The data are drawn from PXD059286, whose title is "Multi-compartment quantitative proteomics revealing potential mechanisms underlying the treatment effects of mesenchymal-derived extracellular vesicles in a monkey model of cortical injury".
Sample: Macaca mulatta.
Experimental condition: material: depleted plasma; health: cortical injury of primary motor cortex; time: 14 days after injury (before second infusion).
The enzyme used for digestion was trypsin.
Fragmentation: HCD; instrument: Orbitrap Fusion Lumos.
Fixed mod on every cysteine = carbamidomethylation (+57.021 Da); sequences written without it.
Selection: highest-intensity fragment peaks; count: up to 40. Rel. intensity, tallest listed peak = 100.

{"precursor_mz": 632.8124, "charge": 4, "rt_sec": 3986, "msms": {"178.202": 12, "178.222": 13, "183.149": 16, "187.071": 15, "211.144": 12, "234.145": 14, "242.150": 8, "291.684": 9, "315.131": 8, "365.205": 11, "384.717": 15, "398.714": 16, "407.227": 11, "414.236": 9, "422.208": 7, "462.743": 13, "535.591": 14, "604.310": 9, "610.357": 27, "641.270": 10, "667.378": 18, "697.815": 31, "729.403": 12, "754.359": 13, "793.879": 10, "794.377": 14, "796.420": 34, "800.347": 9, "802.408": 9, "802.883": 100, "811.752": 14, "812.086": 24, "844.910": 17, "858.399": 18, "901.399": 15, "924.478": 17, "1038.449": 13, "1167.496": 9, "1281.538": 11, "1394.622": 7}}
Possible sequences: {"TPKSPVGEQPILNEHTFCAGMSK": "99%"}
Formula: C109H174N30O35S2
Measured neutral mass: 2527.220 Da
Order not fixed by the main ion series: T1-S4, P5-V6, F17-A19, G20-M21, S22-K23
Peaks accounted for: 183.149 -> PI-CO internal; 187.071 -> GE internal; 211.144 -> PI internal; 234.145 -> y2; 315.131 -> GEQ internal; 398.714 -> b8^2; 414.236 -> b4; 422.208 -> y4; 462.743 -> b9^2; 535.591 -> y14^3; 610.357 -> b6; 641.270 -> y11^2; 667.378 -> b7; 697.815 -> y12^2; 754.359 -> y13^2; 793.879 -> y14-H2O^2; 794.377 -> y14-NH3^2; 796.420 -> b8; 800.347 -> y7; 802.883 -> y14^2; 858.399 -> y15-NH3^2; 901.399 -> y8; 924.478 -> b9; 1038.449 -> y9; 1167.496 -> y10; 1281.538 -> y11; 1394.622 -> y12